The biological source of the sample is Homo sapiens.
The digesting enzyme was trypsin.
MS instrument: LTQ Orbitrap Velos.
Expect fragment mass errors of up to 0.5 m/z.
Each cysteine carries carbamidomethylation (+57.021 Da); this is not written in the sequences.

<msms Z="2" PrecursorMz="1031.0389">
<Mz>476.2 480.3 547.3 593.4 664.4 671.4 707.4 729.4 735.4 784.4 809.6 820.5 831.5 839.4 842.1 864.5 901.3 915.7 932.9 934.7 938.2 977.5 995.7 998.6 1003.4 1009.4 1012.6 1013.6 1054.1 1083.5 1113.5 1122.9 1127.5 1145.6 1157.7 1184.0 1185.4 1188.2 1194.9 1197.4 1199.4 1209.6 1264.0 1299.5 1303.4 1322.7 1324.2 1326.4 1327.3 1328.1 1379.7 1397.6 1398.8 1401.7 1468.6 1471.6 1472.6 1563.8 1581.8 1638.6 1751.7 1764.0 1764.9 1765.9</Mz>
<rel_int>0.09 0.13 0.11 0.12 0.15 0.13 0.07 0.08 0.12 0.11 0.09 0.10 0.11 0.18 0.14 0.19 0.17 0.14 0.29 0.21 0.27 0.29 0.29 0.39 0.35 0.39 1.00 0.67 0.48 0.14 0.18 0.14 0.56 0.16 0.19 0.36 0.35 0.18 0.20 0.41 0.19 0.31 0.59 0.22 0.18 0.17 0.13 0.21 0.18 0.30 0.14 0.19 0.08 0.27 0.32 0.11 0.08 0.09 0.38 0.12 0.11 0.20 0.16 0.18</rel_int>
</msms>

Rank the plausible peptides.
GYFEELITMLEAALGLER[Label:13C(6)] (99%)

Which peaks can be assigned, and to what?
- 480.3: y4
- 593.4: y5
- 664.4: y6
- 735.4: y7
- 864.5: y8
- 977.5: y9
- 1209.6: y11
- 1322.7: y12
- 1197.4: b10
- 1326.4: b11
- 1397.6: b12
- 1468.6: b13
- 1581.8: b14
- 1638.6: b15
- 1751.7: b16
- 1563.8: b14-H2O
- 1327.3: b11 M+1

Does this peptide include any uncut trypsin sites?
Count: 0.

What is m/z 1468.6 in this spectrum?
The m/z 1468.6 peak is b13, meaning the first 13 residues (GYFEELITMLEAA), charge 1+.

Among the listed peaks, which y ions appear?
y4, y5, y6, y7, y8, y9, y11 and y12.

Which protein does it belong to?
Clathrin heavy chain 1 (CLTC, Q00610), residues 1294 to 1311.